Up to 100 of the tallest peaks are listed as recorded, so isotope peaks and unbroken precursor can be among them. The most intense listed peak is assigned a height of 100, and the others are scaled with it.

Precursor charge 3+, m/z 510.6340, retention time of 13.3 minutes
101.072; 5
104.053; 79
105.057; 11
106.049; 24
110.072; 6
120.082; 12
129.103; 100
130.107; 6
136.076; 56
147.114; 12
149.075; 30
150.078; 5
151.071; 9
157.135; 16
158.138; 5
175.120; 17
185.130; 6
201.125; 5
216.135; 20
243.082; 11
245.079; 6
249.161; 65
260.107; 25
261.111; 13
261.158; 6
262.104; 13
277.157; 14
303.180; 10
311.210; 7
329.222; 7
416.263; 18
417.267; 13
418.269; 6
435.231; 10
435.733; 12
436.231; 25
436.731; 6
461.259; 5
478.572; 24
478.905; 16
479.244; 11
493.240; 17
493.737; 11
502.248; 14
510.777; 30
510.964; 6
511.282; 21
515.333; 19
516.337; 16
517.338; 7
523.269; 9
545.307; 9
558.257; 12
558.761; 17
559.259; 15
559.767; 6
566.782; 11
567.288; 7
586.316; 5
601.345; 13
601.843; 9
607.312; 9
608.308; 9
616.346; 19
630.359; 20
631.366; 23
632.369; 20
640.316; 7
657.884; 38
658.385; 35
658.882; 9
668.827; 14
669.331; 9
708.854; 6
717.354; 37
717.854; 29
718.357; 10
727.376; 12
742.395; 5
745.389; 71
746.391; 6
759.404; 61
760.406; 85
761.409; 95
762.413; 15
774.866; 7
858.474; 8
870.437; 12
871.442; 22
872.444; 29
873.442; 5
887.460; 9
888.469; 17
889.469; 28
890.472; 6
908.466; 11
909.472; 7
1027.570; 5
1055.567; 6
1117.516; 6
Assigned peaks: 147.114 = y1 +K; 601.345 = y10 2+; 657.884 = y11 2+ +L; 216.135 = b2 +SK; 329.222 = b3 +L; 586.316 = b10 2+; 129.103 = y1-H2O; 311.210 = b3-H2O; 101.072 = immonium Q; 120.082 = immonium F; 130.107 = y1-H2O 13C; 601.843 = y10 2+ 13C; 658.385 = y11 2+ 13C; 658.882 = y11 2+ 13C2
Top candidate: SKLFRPANEQVLK
Confidence: 90%
Elemental formula: C69H116N20O19
Matched intensity: 15%
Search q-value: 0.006
From protein: Large ribosomal subunit protein bL20 (rplT, A0A8S0W1U9)
Location: 29-41
Measured neutral mass: 1528.880 Da
Order not shown by the fragments: S1-K2, F4-Q10, V11-L12
Probably mixed in: MQEDVLQR (2+), giving 175.120 = y1; 260.107 = b2; 303.180 = y2; 416.263 = y3; 515.333 = y4; 630.359 = y5; 759.404 = y6; 887.460 = y7

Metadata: Taxonomy: Acididesulfobacillus acetoxydans. Sample details: strain: DSM 29876; material: cells; medium: anoxic basal medium with glycerol and yeast extract; time: mid-exponential phase; treatment: sulfate as electron acceptor (20 mM sulfate). Protein cleavage by trypsin. For these measurements the instrument was Orbitrap Exploris 480 and fragmentation was done by HCD.